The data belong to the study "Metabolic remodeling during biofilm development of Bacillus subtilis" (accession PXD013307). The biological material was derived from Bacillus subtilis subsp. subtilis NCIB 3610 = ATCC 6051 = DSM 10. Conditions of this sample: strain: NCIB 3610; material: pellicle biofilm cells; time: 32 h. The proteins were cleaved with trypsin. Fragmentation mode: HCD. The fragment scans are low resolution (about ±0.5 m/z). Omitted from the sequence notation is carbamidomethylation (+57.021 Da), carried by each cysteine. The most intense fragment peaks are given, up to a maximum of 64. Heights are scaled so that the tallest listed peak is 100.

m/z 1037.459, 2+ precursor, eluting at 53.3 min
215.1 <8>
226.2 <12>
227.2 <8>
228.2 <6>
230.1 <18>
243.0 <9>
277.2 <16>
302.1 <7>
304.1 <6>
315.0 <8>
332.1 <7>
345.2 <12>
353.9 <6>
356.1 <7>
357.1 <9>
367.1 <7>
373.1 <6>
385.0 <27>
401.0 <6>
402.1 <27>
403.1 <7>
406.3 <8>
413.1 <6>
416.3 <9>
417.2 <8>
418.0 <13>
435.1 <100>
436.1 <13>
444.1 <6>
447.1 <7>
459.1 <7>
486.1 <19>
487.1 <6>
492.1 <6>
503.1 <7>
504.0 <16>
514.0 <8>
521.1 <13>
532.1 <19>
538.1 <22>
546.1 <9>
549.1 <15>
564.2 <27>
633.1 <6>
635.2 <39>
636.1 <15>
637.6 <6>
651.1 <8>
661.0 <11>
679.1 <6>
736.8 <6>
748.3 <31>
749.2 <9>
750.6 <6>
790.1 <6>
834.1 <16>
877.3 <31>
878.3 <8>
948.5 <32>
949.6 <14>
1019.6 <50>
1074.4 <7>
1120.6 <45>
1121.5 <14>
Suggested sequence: DNDGFFEETAAEIAEPYR, 0.99
Modified residues: none | Chemical formula: C91H128N22O34 | Theoretical neutral mass: 2072.8963 Da | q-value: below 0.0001 | Protein: Uncharacterized protein YqfX (yqfX, P54481) | Residues: 29-46 | Residues whose order the peaks leave open: D1-N2, F6-E8, P16-R18
Marked peaks:
215.1 <8> = unknown
226.2 <12> = unknown
227.2 <8> = unknown
228.2 <6> = unknown
230.1 <18> = b2
243.0 <9> = unknown
277.2 <16> = unknown
302.1 <7> = unknown
304.1 <6> = unknown
315.0 <8> = unknown
332.1 <7> = unknown
345.2 <12> = b3
353.9 <6> = unknown
356.1 <7> = unknown
357.1 <9> = unknown
367.1 <7> = unknown
373.1 <6> = unknown
385.0 <27> = b4-17
401.0 <6> = unknown
402.1 <27> = b4
403.1 <7> = b4+i
406.3 <8> = unknown
413.1 <6> = unknown
416.3 <9> = unknown
417.2 <8> = unknown
418.0 <13> = unknown
435.1 <100> = y3
436.1 <13> = y3+i
444.1 <6> = unknown
447.1 <7> = unknown
459.1 <7> = unknown
486.1 <19> = unknown
487.1 <6> = unknown
492.1 <6> = unknown
503.1 <7> = unknown
504.0 <16> = unknown
514.0 <8> = unknown
521.1 <13> = a5
532.1 <19> = b5-17
538.1 <22> = unknown
546.1 <9> = unknown
549.1 <15> = b5
564.2 <27> = y4
633.1 <6> = unknown
635.2 <39> = y5
636.1 <15> = y5+i
637.6 <6> = unknown
651.1 <8> = unknown
661.0 <11> = unknown
679.1 <6> = b6-17
736.8 <6> = unknown
748.3 <31> = y6
749.2 <9> = y6+i
750.6 <6> = unknown
790.1 <6> = unknown
834.1 <16> = unknown
877.3 <31> = y7
878.3 <8> = y7+i
948.5 <32> = y8
949.6 <14> = y8+i
1019.6 <50> = y9
1074.4 <7> = unknown
1120.6 <45> = y10
1121.5 <14> = y10+i